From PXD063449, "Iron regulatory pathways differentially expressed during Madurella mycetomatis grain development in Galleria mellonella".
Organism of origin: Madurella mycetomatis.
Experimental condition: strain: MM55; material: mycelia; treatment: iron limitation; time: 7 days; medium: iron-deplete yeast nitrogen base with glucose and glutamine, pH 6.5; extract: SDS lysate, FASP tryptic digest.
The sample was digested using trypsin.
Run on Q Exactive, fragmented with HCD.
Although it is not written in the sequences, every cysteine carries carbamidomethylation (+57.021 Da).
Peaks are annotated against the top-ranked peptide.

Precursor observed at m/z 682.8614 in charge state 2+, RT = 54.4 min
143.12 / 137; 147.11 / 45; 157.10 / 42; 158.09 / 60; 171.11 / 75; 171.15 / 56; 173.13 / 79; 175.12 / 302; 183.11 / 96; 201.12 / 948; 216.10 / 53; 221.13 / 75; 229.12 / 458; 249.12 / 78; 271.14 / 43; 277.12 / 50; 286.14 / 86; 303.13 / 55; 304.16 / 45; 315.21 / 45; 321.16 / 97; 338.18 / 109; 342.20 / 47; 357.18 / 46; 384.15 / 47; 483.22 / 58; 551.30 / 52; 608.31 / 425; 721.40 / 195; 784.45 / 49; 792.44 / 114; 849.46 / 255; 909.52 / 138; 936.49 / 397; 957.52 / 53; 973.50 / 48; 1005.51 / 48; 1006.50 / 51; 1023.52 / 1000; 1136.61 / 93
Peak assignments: y1 +R 175.12, y2 +Y 338.18, y4 +NV 551.30, y5 +G 608.31, y6 +I 721.40, y7 +A 792.44, y8 +G 849.46, y9 +S 936.49, y10 +S 1023.52, y11 +I 1136.61, b2 +DL 229.12, b3 +I 342.20, y1-NH3 158.09, y2-NH3 321.16, y10-H2O 1005.51, y10-NH3 1006.50, a2 201.12, internal-IG-CO 143.12, internal-IG 171.11, internal-SGA 216.10, internal-GNV 271.14, internal-SSGA 303.13
Candidate: DLISSGAIGNVYR (almost certain)
Elemental formula: C59H97N17O20
Theoretical neutral mass: 1363.7096 Da
Precursor mass error: -1.0 ppm
Cleavages seen: 10 of 12
Protein: D-xylose 1-dehydrogenase (NADP(+), D-xylono-1,5-lactone-forming) (MMYC01_206926, A0A175VXA6)